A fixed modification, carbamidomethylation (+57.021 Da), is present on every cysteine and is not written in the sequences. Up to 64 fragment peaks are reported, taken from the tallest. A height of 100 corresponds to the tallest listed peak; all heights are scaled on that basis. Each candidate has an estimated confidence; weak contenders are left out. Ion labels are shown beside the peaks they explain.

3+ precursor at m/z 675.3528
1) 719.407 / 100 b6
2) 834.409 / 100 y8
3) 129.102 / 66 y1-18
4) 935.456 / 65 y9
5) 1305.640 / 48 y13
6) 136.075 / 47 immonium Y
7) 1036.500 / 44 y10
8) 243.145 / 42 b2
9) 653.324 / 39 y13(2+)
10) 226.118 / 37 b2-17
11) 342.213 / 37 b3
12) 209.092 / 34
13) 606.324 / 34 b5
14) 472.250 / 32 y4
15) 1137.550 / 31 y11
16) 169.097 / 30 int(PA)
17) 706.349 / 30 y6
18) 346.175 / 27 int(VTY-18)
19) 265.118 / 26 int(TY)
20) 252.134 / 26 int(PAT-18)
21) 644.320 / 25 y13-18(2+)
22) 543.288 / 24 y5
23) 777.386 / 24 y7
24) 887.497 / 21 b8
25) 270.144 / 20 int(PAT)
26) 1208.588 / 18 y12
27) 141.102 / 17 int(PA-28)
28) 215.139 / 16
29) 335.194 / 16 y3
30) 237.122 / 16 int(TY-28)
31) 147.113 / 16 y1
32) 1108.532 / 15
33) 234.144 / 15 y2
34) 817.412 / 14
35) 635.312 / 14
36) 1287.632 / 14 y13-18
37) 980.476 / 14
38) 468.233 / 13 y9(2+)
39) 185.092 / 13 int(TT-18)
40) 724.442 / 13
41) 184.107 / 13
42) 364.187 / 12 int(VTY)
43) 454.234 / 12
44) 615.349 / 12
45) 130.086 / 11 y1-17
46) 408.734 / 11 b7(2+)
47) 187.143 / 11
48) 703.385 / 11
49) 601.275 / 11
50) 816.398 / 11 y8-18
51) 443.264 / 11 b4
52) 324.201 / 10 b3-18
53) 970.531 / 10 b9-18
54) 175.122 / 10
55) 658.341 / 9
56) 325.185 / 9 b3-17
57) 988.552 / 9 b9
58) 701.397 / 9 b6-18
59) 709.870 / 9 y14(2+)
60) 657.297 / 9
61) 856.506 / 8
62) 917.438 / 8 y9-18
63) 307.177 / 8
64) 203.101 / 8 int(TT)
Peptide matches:
#1 NKVTYLPATTTGAYAHTSK	confident, 99%
Mods: none; Elemental formula: C90H142N24O29; Precursor error: -0.4 ppm; Bond coverage: 17 of 18; Observed mass: 2023.037 Da; Order taken from the database: N1-K2

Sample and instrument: Digestion: trypsin. Instrument: Q Exactive HF (fragmentation by HCD).